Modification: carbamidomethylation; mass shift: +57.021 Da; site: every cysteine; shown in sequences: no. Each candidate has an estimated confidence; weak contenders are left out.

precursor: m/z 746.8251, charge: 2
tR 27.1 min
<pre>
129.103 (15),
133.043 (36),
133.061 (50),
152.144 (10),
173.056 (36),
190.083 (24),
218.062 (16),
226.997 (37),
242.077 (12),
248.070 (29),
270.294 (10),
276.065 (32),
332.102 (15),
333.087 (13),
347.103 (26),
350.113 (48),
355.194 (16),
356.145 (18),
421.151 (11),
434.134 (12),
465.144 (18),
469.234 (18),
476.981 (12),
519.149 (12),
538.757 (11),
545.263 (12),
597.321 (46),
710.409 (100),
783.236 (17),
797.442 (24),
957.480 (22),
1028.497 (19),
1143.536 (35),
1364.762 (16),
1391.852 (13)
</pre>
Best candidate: KPEELISCADCGN
Assignment confidence: 99%
PTMs: only the fixed ones
Precursor mass error: +1.5 ppm
Bonds covered: 9 of 12
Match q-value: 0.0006
Protein's organism: Homo sapiens
Cleavage: one end was not made by the enzyme
Peak labels:
133.061: y1 +N
190.083: y2 +G
350.113: y3 +C
465.144: y4 +D
783.236: y7 +SCA
355.194: b3 +KPE
597.321: b5 +EL
710.409: b6 +I
797.442: b7 +S
957.480: b8 +C
1028.497: b9 +A
1143.536: b10 +D
173.056: y2-NH3
332.102: y3-H2O
333.087: y3-NH3
519.149: y5-NH3
248.070: int(SC)
276.065: int(DC)
347.103: int(CAD)
356.145: int(PEE)
434.134: int(SCAD)
133.043: Imm-C(cam)

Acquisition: The sample was prepared from Homo sapiens. The digestion used trypsin. MS/MS on Orbitrap Exploris 480, fragmentation by HCD.